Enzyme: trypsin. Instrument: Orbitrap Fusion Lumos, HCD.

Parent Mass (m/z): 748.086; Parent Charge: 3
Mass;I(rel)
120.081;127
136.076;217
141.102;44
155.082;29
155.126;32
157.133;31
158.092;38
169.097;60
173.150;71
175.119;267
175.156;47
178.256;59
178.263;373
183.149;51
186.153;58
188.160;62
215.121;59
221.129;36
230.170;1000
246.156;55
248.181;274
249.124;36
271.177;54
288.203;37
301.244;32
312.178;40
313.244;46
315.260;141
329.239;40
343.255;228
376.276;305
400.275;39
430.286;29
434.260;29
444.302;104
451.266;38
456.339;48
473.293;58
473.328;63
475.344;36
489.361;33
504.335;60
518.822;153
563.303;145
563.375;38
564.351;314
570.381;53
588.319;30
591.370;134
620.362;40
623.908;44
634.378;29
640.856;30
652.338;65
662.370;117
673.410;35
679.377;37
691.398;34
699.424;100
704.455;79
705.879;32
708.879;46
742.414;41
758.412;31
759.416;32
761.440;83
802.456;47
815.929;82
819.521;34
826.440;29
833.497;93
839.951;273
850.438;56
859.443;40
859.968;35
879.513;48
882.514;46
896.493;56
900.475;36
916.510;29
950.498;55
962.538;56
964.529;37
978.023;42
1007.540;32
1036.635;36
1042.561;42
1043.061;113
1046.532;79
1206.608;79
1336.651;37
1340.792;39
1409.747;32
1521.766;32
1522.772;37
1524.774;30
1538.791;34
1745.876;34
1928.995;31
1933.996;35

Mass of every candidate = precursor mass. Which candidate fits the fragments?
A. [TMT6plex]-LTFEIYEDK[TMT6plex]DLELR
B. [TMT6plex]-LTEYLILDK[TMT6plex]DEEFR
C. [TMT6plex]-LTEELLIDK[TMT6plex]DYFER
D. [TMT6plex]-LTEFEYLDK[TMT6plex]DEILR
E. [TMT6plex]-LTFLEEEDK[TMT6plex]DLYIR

The answer is E. Matched b and y ions: 10 for A, 4 for B, 4 for C, 6 for D and 22 for E.

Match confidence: 0.99
Labelled peaks:
230.170,tag ion
564.351,y4
839.951,b10++
175.119,y1
343.255,b1
136.076,immonium Y
518.822,y6++
315.260,a1
591.370,b3
120.081,immonium F
444.302,b2
833.497,b5
704.455,b4
1206.608,b8
962.538,b6
896.493,b11++
950.498,y13++
271.177,y2-NH3
978.023,b12++
742.414,prec-NH3+++
451.266,y3
158.092,y1-NH3
563.375,a3
679.377,y5
1522.772,y10-NH3 iso1
288.203,y2
1036.635,y6
1538.791,y10
1409.747,y9
1521.766,y10-NH3
640.856,y8++
588.319,int(DK[TMT6plex]D)
826.440,y11++